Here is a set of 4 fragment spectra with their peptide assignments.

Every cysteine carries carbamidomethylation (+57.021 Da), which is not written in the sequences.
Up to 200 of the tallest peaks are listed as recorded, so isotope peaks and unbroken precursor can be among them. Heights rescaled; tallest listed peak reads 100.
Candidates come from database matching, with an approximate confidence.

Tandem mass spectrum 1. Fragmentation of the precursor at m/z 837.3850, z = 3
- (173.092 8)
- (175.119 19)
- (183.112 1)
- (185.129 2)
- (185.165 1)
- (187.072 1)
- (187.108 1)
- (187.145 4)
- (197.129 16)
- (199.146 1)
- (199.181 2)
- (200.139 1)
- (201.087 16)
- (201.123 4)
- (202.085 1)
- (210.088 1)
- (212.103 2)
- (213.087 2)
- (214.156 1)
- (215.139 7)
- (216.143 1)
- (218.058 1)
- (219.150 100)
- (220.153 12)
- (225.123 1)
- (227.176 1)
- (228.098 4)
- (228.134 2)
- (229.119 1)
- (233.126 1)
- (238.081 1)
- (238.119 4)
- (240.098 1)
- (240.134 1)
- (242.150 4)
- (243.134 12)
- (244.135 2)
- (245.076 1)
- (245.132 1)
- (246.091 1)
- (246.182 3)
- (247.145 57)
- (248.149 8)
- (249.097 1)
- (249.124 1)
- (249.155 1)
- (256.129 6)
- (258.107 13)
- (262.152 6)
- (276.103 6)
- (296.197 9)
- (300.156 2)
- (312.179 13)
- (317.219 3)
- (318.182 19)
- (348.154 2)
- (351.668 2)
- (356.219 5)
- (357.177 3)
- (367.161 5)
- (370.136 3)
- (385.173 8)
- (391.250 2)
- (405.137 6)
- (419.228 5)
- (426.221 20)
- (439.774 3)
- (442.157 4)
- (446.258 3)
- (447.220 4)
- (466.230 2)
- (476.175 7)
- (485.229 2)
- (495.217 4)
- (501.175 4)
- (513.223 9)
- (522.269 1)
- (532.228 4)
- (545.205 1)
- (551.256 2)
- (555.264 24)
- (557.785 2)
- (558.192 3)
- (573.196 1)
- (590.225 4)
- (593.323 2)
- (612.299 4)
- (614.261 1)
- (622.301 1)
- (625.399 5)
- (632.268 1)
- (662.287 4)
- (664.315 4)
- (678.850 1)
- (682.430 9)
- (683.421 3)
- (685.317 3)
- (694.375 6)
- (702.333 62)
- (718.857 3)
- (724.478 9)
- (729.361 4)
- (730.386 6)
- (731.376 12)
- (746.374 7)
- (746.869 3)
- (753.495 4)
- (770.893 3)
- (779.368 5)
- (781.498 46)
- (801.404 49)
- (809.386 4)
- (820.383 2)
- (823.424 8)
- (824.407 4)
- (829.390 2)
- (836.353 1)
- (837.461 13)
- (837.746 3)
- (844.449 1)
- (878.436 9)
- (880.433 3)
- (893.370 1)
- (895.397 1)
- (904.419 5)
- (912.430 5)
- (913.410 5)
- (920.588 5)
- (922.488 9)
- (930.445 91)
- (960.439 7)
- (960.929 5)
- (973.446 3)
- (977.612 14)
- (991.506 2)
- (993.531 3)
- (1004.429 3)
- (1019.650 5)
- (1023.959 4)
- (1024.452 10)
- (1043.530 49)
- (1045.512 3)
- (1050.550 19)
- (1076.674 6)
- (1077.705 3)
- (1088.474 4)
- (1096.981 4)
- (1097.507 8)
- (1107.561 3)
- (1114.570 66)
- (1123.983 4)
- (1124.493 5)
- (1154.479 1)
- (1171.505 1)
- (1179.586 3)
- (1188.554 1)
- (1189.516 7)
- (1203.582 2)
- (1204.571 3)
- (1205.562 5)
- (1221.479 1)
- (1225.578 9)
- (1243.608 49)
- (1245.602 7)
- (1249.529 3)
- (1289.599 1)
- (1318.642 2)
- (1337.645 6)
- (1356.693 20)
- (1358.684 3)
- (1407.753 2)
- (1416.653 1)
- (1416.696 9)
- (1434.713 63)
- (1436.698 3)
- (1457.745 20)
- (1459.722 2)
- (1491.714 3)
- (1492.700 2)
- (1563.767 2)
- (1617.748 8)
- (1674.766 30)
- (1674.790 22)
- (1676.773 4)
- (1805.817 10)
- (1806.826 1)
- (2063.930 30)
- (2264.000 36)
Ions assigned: a_2 219.150 | y_7 930.445 | y_9 1114.570 | y_5 702.333 | b_2 247.145 | y_10 1243.608 | y_6 801.404 | y_8 1043.530 | y_20 2264.000 | y_18 2063.930 | y_4 555.264 | y_14 1674.790 | y_3 426.221 | y_12 1457.745 | y_11 1356.693 | y_1 175.119 | b_3 318.182 | int TL-H2O 197.129 | int AE 201.087 | y_2 312.179 | int AEG 258.107 | int LE 243.134 | a_2 iso1 220.153 | y_15 1805.817 | b_2 iso1 248.149 | int AE-CO 173.092 | int TL 215.139 | y_16(2+) 960.439 | y_7-H2O 912.430 | a_4 419.228 | y_20-NH3(2+) iso1 1124.493 | y_7-NH3 913.410 | y_13(2+) 809.386 | y_19(2+) 1096.981 | b_4 447.220 | int EV-CO 201.123 | int TL-CO 187.145 | y_20-NH3(2+) 1123.983 | y_18-NH3(2+) 1023.959 | y_19-NH3(2+) 1088.474 | int VAEG 357.177 | b_12-H2O 1249.529 | int AI 185.129 | y_5(2+) 351.668 | int LE iso1 244.135 | int VAE 300.156 | y_14-NH3(2+) 829.390 | y_9(2+) 557.785 | y_8(2+) 522.269 | y_10(2+) 622.301 | y_11(2+) 678.850 | y_15 iso1 1806.826 | int GC 218.058 | int AEG-H2O 240.098 | int NM 246.091 | int LE-H2O 225.123 | int TL iso1 216.143 | int EG 187.072 | int EV 229.119 | b_2 iso2 249.155
Best candidate: FVAEGSNMGCTLEAIEVFENHR (0.99)

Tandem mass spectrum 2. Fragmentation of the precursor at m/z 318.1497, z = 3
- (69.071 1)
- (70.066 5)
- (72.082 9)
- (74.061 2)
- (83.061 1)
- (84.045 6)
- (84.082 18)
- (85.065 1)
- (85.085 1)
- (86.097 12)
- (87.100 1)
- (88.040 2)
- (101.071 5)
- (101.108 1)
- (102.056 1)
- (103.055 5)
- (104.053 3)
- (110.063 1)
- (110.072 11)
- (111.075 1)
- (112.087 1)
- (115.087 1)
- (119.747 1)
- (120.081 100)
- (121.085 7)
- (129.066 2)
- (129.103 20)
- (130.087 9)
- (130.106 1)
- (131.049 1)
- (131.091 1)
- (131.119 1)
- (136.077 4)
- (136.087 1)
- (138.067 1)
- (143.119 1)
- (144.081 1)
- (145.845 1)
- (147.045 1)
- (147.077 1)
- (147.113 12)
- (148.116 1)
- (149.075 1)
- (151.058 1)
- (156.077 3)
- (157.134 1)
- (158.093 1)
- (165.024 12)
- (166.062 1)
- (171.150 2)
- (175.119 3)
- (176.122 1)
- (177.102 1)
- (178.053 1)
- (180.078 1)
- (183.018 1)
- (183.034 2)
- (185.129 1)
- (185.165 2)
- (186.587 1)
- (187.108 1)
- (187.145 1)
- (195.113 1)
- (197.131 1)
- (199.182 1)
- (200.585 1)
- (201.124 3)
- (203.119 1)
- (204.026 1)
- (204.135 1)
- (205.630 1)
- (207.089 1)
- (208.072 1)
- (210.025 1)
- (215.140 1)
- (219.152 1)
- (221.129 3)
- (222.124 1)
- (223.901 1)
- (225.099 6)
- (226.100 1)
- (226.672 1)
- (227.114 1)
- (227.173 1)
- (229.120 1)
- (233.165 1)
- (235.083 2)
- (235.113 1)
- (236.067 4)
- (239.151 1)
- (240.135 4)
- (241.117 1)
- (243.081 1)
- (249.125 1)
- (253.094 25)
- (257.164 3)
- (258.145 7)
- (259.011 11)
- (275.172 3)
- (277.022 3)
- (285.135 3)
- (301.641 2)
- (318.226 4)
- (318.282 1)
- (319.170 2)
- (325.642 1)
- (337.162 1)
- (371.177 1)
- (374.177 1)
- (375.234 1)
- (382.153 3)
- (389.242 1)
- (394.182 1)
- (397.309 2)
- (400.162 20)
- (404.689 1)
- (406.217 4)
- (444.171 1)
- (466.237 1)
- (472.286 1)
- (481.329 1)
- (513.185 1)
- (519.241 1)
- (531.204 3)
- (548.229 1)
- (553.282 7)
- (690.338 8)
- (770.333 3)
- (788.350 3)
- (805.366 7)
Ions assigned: imm(F) 120.081 | int DH 253.094 | y_1-H2O 129.103 | b_3 400.162 | imm(K-NH3) 84.082 | y_1 147.113 | imm(H) 110.072 | y_1-NH3 130.087 | y_5 690.338 | imm(F) iso1 121.085 | y_6 805.366 | y_4 553.282 | y_2-NH3 258.145 | imm(Q-NH3) 84.045 | int DH-CO 225.099 | imm(Q) 101.071 | y_3 406.217 | b_3-H2O 382.153 | y_2 275.172 | imm(M) 104.053 | y_6-NH3 788.350 | int HF 285.135 | y_2-H2O 257.164 | int DHFM 531.204 | y_1(2+) 74.061 | imm(D) 88.040 | y_1-H2O iso1 130.106 | y_1 iso1 148.116 | y_6-H2O(2+) 394.182 | imm(K-NH3) iso1 85.085 | y_5-NH3(2+) 337.162 | imm(K) 101.108 | b_3(2+) 200.585 | y_1-NH3 iso1 131.091 | int DH-CO iso1 226.100 | imm(H) iso1 111.075
Best candidate: FDHFMQK (0.99)

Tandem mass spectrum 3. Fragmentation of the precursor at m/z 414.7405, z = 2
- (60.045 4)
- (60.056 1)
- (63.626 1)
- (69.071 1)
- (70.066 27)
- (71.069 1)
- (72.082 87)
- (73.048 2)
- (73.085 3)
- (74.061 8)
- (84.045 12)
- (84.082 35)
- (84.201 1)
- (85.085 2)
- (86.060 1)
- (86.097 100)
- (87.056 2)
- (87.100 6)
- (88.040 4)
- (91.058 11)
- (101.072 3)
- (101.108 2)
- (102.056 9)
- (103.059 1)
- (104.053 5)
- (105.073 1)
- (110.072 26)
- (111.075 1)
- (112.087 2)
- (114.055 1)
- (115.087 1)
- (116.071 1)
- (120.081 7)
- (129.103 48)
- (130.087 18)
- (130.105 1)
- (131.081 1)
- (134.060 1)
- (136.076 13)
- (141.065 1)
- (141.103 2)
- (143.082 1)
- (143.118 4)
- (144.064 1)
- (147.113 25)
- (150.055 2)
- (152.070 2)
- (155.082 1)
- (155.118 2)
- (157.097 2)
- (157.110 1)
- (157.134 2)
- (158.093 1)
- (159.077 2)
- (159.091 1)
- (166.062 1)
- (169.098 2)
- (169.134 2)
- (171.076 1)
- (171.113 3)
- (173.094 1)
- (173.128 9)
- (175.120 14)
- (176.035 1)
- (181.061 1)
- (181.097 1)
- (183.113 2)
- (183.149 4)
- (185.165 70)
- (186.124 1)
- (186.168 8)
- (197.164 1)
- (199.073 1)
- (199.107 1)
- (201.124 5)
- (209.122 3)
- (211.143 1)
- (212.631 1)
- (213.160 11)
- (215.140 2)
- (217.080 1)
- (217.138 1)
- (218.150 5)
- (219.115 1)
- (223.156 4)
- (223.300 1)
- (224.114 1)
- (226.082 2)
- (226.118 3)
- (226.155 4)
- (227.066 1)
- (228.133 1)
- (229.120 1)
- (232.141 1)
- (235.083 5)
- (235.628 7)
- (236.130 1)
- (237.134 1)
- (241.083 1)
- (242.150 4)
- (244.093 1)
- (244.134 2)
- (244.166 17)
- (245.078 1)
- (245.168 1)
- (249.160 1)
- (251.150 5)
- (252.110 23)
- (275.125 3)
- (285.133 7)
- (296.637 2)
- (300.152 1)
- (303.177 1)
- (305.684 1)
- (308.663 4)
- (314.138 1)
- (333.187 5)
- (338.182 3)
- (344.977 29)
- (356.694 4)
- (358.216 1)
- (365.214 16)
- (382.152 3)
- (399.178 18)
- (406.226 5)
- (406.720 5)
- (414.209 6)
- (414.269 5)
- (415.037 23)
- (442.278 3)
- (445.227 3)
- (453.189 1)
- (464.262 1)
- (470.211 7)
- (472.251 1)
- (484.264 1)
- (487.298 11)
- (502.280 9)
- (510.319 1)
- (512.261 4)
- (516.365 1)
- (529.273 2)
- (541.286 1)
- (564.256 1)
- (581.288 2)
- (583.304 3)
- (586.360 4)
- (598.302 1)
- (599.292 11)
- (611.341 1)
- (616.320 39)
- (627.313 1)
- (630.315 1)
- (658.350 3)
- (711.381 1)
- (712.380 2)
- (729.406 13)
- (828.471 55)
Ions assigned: imm(L/I) 86.097 | imm(V) 72.082 | a_2 185.165 | prec 828.471 | y_1-H2O 129.103 | y_5 616.320 | imm(K-NH3) 84.082 | imm(H) 110.072 | y_1 147.113 | int NH 252.110 | y_1-NH3 130.087 | int NHF 399.178 | y_3 365.214 | y_6 729.406 | y_5-NH3 599.292 | b_2 213.160 | y_4 502.280 | a_2 iso1 186.168 | imm(F) 120.081 | int HF 285.133 | imm(L/I) iso1 87.100 | y_2-NH3 201.124 | y_2 218.150 | prec-NH3(2+) 406.226 | int INHF 512.261 | y_5(2+) 308.663 | y_6-NH3(2+) 356.694 | imm(V) iso1 73.085 | imm(N) 87.056 | imm(K-NH3) iso1 85.085 | imm(K) 101.108 | y_6-NH3 712.380 | y_4-H2O 484.264 | y_5-NH3(2+) 300.152 | int NH-CO 224.114 | int FA 219.115 | imm(H) iso1 111.075 | y_1-H2O iso1 130.105 | b_4 464.262 | int IN 228.133
Best candidate: VINHFAK (0.99)

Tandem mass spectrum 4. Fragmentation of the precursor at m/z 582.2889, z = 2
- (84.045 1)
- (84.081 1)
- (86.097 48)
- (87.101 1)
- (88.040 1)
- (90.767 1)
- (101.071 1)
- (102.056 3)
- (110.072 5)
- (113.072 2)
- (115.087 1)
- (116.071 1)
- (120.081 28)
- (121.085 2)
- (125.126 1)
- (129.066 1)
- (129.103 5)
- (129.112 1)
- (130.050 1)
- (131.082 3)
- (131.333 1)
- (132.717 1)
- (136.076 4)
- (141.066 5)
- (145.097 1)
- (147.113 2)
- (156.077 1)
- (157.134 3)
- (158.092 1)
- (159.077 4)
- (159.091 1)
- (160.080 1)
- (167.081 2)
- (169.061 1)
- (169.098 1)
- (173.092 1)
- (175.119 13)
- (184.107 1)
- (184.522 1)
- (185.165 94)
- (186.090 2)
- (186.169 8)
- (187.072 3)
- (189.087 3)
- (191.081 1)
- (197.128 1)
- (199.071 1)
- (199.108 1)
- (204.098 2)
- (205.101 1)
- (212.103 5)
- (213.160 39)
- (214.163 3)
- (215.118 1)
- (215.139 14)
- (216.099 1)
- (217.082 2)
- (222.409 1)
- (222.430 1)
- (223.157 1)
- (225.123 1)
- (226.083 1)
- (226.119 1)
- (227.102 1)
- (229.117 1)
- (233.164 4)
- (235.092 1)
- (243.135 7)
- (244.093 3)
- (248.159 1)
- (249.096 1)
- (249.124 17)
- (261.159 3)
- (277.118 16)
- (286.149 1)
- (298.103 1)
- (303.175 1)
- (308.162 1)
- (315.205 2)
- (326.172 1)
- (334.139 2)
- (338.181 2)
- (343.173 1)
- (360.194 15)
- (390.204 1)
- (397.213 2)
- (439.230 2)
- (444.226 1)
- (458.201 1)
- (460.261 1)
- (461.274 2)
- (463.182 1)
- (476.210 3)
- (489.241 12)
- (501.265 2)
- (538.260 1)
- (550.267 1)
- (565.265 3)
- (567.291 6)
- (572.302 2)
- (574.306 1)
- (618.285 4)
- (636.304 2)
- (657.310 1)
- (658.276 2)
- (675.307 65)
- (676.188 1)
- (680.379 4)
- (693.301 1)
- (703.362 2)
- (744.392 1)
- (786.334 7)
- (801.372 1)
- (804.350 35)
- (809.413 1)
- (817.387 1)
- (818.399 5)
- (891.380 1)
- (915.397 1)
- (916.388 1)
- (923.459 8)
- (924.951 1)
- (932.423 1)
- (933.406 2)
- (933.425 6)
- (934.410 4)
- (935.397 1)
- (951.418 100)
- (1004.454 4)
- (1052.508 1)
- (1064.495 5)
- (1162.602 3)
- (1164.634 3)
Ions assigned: y_8 951.418 | a_2 185.165 | y_6 675.307 | imm(L/I) 86.097 | b_2 213.160 | y_7 804.350 | imm(F) 120.081 | int FE-CO 249.124 | int FE 277.118 | y_1 175.119 | y_4 489.241 | a_2 iso1 186.169 | y_7-H2O 786.334 | y_9 1064.495 | int IF-CO 233.164 | y_5 618.285 | int EG-CO 159.077 | y_8(2+) 476.210 | imm(E) 102.056 | b_2 iso1 214.163 | int IF 261.159 | int EG 187.072 | int FEG 334.139 | y_6-NH3 658.276 | imm(F) iso1 121.085 | y_8-H2O 933.406 | imm(E-H2O) 84.045 | y_1-NH3 158.092 | y_2-NH3 286.149 | y_3-NH3 343.173 | imm(Q) 101.071 | y_2 303.175 | imm(L/I) iso1 87.101 | int EG-CO iso1 160.080 | int EG-H2O 169.061 | imm(R) 129.112 | int FEGE 463.182 | int IFE 390.204
Best candidate: VIFEGEEGQR (0.99)

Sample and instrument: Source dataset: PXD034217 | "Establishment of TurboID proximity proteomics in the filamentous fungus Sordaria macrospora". Organism: Sordaria macrospora. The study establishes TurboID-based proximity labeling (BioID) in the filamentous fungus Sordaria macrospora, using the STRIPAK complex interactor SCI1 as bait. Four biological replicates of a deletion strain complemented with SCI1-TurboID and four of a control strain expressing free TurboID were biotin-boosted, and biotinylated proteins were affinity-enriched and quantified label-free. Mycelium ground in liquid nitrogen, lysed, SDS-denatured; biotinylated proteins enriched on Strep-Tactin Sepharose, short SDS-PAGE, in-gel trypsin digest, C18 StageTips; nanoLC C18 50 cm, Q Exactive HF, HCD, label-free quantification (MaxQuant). The peptides come from proteins digested with trypsin. Measured on Q Exactive HF. These are deconvoluted peaks, so an ion of higher charge, the precursor included, can appear at its 1+ m/z.